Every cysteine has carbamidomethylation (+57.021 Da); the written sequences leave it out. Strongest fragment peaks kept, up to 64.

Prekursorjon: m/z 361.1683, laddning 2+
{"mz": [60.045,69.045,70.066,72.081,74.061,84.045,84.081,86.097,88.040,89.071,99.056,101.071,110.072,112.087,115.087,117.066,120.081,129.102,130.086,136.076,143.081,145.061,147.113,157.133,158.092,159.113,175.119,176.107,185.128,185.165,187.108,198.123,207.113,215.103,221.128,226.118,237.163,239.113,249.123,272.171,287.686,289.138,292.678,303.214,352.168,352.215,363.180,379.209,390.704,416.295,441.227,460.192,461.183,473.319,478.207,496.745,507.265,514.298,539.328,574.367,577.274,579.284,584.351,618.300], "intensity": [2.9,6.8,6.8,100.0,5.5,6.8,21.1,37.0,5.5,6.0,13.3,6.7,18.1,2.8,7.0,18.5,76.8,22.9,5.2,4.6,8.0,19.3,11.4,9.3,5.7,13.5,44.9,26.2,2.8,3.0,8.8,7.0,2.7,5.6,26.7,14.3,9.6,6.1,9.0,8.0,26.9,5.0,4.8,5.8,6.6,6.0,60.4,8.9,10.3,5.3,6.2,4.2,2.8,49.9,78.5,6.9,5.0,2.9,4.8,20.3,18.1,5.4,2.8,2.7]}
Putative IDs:
* GSVDGMR | 0.95
Mods: none
Chemical formula: C27H48N10O11S
Intensity explained: 40%
Bonds covered: 4 of 6
From protein: Uncharacterized protein (A0A7M7TCF4)
Position in protein: 628-634
Organism: Nasonia vitripennis
Measured neutral mass: 720.322 Da
Annotated peaks:
175.12 → y1
363.18 → y3
478.21 → y4
577.27 → y5
289.14 → y5++
145.06 → b2
158.09 → y1-NH3
460.19 → y4-H2O
461.18 → y4-NH3
226.12 → b3-H2O
117.07 → a2
60.05 → imm S
72.08 → imm V
88.04 → imm D
112.09 → imm R-NH3

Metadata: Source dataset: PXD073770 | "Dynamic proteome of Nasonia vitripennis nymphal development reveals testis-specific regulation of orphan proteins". This one is from Nasonia vitripennis. Digested with trypsin. The peptides were measured on Q Exactive HF.